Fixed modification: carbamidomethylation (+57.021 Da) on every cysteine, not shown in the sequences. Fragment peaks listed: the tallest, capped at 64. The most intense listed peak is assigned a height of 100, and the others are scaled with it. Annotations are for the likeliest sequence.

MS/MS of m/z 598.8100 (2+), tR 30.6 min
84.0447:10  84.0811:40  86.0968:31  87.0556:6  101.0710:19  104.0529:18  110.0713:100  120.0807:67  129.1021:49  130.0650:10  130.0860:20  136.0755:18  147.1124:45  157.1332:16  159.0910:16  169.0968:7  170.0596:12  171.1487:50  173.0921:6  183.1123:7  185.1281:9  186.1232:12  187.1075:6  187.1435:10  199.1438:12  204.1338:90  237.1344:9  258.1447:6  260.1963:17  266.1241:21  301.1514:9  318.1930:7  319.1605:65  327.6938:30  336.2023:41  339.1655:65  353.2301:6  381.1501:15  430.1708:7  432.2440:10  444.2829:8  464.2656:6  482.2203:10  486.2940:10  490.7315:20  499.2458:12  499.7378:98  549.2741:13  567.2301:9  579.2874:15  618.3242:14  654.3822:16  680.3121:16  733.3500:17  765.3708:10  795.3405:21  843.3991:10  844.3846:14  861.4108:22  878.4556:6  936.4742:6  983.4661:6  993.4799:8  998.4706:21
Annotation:
147.11: y1 +K
204.13: y2 +G
319.16: y3 +N[+0.9840]
432.24: y4 +L
618.32: y5 +W
733.35: y6 +D
861.41: y7 +Q
998.47: y8 +H
499.74: y8^2+
549.27: y9^2+ +V
199.14: b2 +VV
336.20: b3 +H
464.27: b4 +Q
579.29: b5 +D
765.37: b6 +W
878.46: b7 +L
993.48: b8 +N[+0.9840]
129.10: y1-H2O
130.09: y1-NH3
186.12: y2-H2O
187.11: y2-NH3
301.15: y5-NH3^2+
843.40: y7-H2O
844.38: y7-NH3
490.73: y8-H2O^2+
318.19: b3-H2O
171.15: a2
237.13: internal-VH
266.12: internal-HQ
381.15: internal-HQD
430.17: internal-QDW
567.23: internal-HQDW
84.04: imm(Q-NH3)
84.08: imm(K-NH3)
86.10: imm(L/I)
101.07: imm(Q)
110.07: imm(H)
159.09: imm(W)
Possible peptides:
1. VVHQDWLN[+0.9840]GK, 99%
Mods: deamidation on N8
Elemental formula: C54H81N15O16
Calculated mass: 1195.5986 Da
Precursor error: +5.7 ppm
Residues whose order the peaks leave open: none

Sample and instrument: This sample is of Homo sapiens origin. Sample details: material: serum antibodies; clinical group: pemphigus; extract: desmoglein affinity column unbound fraction; method: LC-MS/MS, Q Exactive Plus. The fragments were produced by HCD.